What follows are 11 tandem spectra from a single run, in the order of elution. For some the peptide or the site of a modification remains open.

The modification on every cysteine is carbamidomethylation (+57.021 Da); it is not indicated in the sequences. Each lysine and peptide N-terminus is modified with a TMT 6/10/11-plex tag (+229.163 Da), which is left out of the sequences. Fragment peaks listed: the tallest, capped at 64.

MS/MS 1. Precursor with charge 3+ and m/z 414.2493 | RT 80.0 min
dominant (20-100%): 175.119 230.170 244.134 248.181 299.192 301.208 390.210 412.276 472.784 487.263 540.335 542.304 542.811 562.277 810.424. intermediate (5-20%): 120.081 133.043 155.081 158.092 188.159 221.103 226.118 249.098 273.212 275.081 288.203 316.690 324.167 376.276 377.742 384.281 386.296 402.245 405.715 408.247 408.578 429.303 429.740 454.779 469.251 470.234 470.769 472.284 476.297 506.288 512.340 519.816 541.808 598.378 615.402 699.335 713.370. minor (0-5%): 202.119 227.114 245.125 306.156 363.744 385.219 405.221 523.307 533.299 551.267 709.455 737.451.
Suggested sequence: ALPSRPGASR
Confidence: 90%
Formula: C50[13C]4H94N17[15N]O15 | Explained intensity: 47%
Peak assignments: y1-NH3 (158.092); y1 (175.119); PGA internal (226.118); intact tag (230.170); y5^2+ (244.134); y2-NH3 (245.125); a1 (273.212); b1 (301.208); b5^2+ (377.742); a2 (386.296); y4 (390.210); y8-H2O^2+ (405.221); y8-NH3^2+ (405.715); p-H2O^3+ (408.247); b7^2+ (454.779); y5-H2O (469.251); y5-NH3 (470.234); y9^2+ (470.769); y5 (487.263); b4 (598.378); y7-NH3 (713.370); b5-NH3 (737.451); y8-NH3 (810.424)

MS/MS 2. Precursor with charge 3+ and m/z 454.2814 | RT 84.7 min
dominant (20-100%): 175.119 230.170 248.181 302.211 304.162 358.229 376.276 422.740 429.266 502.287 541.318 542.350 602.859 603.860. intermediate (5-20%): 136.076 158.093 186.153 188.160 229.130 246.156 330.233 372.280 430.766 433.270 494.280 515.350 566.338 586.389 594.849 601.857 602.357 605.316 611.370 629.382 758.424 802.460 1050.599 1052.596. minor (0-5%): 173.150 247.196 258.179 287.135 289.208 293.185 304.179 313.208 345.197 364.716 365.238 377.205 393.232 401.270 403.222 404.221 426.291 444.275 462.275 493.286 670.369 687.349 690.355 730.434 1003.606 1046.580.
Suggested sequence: QALSEARK
Confidence: 80%
Alternatives: none of these 20%
Peak assignments: intact tag (230.170); y2-NH3^2+ (258.179); y3^2+ (302.211); a1 (330.233); b1 (358.229); y1 (376.276); a2 (401.270); b2 (429.266); b7^2+ (493.286); y2-NH3 (515.350); b3 (542.350); y3-NH3 (586.389); b4-H2O (611.370); b4 (629.382); a5 (730.434); b5 (758.424); y5-NH3 (802.460); y7 (1003.606)

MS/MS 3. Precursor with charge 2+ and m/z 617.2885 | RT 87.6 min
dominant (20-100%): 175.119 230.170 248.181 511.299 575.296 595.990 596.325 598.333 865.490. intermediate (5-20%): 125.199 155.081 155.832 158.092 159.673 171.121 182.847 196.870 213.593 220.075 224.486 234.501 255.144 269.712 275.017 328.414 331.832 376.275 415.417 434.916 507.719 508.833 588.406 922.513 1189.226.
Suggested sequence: no reliable match

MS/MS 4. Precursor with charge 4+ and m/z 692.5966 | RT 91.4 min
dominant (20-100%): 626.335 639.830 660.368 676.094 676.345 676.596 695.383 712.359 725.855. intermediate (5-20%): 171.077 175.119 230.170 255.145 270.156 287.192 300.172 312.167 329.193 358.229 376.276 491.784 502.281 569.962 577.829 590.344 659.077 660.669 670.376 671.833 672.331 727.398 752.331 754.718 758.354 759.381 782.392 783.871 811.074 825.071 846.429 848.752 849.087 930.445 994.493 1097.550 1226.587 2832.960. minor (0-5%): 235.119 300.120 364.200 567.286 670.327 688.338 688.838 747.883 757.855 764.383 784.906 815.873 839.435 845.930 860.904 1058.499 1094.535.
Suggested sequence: none found

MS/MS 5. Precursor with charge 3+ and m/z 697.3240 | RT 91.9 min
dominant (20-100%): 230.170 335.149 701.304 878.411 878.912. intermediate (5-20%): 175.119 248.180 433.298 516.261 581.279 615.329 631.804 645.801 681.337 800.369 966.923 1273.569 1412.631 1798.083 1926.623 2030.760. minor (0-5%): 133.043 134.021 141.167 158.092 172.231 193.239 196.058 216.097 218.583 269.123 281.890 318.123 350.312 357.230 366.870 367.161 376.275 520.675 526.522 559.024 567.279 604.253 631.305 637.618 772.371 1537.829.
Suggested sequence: DGNVTCEREVPGPDCR
Confidence: 99%
Formula: C80[13C]4H137N26[15N]O31S2 | Explained intensity: 66%
Peak assignments: imm C(cam) (133.043); y1-NH3 (158.092); y1 (175.119); intact tag (230.170); y2-NH3 (318.123); y2 (335.149); PGPD internal (367.161); b3 (516.261); b8^2+ (581.279); y5 (604.253); b4 (615.329); b9^2+ (645.801); y6 (701.304); b12^2+ (772.371); y7 (800.369); b14^2+ (878.411); b14^2+ 13C (878.912); b9-NH3 (1273.569)

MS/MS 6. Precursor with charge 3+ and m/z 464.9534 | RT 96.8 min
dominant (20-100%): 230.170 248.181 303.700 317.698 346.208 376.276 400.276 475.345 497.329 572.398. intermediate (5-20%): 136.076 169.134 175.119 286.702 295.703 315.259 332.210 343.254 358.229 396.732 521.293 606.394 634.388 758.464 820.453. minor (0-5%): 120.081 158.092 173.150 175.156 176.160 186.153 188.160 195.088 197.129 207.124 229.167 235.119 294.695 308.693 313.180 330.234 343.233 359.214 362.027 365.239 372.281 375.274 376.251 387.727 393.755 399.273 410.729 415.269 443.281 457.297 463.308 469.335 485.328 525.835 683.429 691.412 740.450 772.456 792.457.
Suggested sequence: unidentified

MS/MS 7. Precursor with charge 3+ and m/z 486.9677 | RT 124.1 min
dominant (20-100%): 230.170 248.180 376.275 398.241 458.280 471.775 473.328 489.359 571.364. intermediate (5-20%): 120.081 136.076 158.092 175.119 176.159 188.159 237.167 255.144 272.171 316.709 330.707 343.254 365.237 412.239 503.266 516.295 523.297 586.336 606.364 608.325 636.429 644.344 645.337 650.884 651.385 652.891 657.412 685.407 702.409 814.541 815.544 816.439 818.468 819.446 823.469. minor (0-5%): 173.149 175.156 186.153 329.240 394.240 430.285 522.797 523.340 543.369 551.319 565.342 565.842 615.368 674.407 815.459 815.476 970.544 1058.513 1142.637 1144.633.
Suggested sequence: no peptide assigned

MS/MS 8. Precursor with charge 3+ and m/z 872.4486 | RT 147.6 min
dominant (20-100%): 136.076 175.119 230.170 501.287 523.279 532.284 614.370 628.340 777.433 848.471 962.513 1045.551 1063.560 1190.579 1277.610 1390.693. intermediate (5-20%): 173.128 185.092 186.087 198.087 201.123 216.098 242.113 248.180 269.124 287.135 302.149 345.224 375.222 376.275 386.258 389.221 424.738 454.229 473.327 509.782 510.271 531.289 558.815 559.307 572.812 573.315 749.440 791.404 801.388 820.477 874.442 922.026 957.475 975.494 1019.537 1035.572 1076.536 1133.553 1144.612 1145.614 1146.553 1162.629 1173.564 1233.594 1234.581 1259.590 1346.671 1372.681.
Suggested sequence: unidentified

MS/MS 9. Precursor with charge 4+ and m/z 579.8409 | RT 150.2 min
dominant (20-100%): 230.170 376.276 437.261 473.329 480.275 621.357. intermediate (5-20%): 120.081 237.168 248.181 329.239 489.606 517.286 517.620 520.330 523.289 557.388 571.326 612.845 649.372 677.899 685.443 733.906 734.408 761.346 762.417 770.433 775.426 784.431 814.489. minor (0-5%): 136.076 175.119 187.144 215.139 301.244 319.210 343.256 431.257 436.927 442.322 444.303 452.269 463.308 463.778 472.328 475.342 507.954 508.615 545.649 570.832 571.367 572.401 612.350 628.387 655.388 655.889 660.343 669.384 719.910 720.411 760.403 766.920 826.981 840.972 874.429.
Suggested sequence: VLEGLREDM[+15.9949]LETLVPK
Confidence: 55%
Alternatives: none of these 45%
Peak assignments: intact tag (230.170); y2^2+ (237.168); a1 (301.244); b1 (329.239); y1 (376.276); b2 (442.322); y2 (473.329); b8^2+ (571.326); b3 (571.367); y3 (572.401); b4 (628.387)

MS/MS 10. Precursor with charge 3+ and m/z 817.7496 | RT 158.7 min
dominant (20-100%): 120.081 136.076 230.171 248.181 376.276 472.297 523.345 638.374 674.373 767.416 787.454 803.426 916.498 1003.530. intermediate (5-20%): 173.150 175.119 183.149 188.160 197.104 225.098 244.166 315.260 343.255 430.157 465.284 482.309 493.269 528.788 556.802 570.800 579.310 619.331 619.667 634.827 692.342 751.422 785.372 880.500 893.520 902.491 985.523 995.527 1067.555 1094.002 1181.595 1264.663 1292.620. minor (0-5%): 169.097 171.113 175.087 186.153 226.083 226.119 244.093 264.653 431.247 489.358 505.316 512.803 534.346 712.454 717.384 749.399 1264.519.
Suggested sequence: no confident match

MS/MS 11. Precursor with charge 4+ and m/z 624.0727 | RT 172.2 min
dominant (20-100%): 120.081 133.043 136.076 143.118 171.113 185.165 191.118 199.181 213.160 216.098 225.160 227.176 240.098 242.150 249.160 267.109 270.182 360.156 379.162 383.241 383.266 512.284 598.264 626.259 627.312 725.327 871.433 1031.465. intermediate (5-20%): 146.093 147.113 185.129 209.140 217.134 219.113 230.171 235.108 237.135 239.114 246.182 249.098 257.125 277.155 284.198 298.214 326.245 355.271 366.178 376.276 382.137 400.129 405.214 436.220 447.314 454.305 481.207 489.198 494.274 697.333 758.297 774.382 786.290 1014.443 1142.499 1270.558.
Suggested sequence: no peptide assigned

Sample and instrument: Species: Homo sapiens. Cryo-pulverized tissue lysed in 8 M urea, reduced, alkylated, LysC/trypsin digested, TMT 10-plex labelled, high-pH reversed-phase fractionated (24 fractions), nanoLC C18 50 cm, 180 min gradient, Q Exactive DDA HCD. Experimental condition: material: lung tissue; clinical group: never-smoker lung adenocarcinoma without EGFR or ALK alteration; extract: tryptic peptides, high-pH reversed-phase fraction, global proteome; fraction: 24. The sample was digested using trypsin. Mass spectrometer Q Exactive, fragmentation HCD.